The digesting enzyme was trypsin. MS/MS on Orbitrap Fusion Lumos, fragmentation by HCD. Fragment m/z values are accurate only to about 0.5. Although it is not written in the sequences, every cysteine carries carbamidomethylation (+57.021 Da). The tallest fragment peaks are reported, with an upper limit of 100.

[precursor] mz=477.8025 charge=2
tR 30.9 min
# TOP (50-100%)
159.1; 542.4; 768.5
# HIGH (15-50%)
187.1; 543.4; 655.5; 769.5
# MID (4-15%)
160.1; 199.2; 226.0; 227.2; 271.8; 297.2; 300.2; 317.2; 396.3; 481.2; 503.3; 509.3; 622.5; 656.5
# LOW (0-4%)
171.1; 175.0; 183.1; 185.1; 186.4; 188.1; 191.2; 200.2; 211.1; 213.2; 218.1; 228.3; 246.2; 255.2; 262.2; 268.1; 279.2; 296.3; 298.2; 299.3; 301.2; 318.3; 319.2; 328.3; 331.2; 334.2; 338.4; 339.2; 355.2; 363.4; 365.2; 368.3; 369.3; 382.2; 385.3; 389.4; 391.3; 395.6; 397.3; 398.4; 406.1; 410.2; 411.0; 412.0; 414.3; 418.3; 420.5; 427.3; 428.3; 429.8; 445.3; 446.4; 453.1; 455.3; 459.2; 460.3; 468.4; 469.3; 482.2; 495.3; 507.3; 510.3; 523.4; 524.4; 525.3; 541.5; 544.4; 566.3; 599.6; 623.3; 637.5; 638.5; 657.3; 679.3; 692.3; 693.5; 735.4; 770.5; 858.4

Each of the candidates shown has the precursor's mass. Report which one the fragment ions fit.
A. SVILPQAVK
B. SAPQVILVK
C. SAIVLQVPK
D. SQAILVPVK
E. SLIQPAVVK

Choice A (SVILPQAVK). b and y ion matches: 12 for A, 3 for B, 3 for C, 1 for D and 1 for E.

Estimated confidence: 99%
Peak assignments: y2 (246.2), y3 (317.2), y4 (445.3), y5 (542.4), y5 2+ (271.8), y6 (655.5), y7 (768.5), b2 (187.1), b3 (300.2), y3-H2O (299.3), y4-H2O (427.3), y6-H2O (637.5), b4-NH3 (396.3), a2 (159.1), b4-NH3 M+1 (397.3), y5 M+1 (543.4), y6 M+1 (656.5), y7 M+1 (769.5)